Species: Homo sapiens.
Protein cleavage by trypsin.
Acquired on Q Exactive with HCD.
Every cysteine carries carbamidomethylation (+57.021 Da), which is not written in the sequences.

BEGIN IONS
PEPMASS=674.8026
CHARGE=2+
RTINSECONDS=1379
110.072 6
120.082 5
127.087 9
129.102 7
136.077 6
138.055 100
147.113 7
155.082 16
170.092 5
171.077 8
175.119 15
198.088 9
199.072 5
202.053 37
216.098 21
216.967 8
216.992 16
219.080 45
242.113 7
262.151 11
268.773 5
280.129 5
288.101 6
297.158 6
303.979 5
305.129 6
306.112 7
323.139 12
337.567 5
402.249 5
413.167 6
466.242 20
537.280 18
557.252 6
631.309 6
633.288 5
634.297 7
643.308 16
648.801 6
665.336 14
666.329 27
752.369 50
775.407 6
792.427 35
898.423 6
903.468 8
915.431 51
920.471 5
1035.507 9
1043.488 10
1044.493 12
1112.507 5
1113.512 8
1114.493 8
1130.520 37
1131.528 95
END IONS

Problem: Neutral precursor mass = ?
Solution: Neutral mass: 1347.591 Da; formula: (m/z − 1.00728) × 2.

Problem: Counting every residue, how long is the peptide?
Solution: Residues: 12.

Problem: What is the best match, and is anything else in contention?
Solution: AM[Oxidation]SQYSQAGFSR - 99%

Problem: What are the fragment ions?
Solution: {"120.082": "F immonium", "136.077": "Y immonium", "155.082": "b2-CH4SO", "175.119": "y1", "219.080": "b2", "242.113": "b3-CH4SO", "262.151": "y2", "288.101": "b3-H2O", "306.112": "b3", "466.242": "y4", "537.280": "y5", "557.252": "y10-NH3++", "665.336": "y6", "752.369": "y7", "915.431": "y8", "1043.488": "y9", "1044.493": "y9 isotope", "1112.507": "y10-H2O", "1130.520": "y10"}